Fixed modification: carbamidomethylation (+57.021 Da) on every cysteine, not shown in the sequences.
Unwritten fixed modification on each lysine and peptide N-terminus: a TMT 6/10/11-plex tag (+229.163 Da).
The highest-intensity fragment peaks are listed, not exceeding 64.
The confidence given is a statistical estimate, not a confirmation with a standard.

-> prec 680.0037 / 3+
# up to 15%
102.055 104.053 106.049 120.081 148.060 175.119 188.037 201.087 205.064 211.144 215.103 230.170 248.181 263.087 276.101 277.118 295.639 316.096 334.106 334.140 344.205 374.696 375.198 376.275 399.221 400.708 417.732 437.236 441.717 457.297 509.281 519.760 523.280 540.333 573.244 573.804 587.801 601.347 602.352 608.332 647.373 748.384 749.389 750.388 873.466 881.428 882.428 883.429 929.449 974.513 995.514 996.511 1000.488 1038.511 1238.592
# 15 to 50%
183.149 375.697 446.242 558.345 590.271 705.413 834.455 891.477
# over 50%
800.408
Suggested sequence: NITFEGM[Oxidation]AEPLPSCAR
Certainty: near certain
Competing matches: none
PTMs: oxidation on M7
Molecular formula: C84[13C]4H141N22[15N]O28S2
Calculated mass: 2036.9862 Da
Share of listed intensity explained: 63%
Bonds covered: 10 of 15
Source protein: Exopolyphosphatase (DQK91_06970, A0A6P1ZKI2)
Protein positions: 74-89
Protein's organism: Oceanidesulfovibrio marinus
Measured neutral mass: 2036.989 Da
Peak labels: 102.055 [imm. E] | 104.053 [imm. M] | 120.081 [imm. F] | 175.119 [y1] | 183.149 [int PL-CO] | 201.087 [int AE] | 205.064 [int GM[Oxidation]] | 211.144 [int PL] | 230.170 [tag ion] | 276.101 [int GM[Oxidation]A] | 277.118 [int FE] | 295.639 [y5 2+] | 316.096 [int EGM[Oxidation]-H2O] | 334.106 [int EGM[Oxidation]] | 334.140 [int FEG] | 400.708 [y7 2+] | 437.236 [int EPLP] | 457.297 [b2] | 540.333 [b3-H2O] | 558.345 [b3] | 573.244 [y5-NH3] | 590.271 [y5] | 705.413 [b4] | 800.408 [y7] | 834.455 [b5] | 873.466 [b6-H2O] | 891.477 [b6] | 929.449 [y8] | 974.513 [b7-CH4SO] | 1000.488 [y9] | 1038.511 [b7] | 1238.592 [b9]

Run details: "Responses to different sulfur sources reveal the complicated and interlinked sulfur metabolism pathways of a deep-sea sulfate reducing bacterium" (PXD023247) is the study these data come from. Sample species: Oceanidesulfovibrio marinus. Experimental condition: run type: fraction series; strain: CS1; material: cells. The proteins had been digested by trypsin. Instrument: Q Exactive Plus (fragmentation by HCD).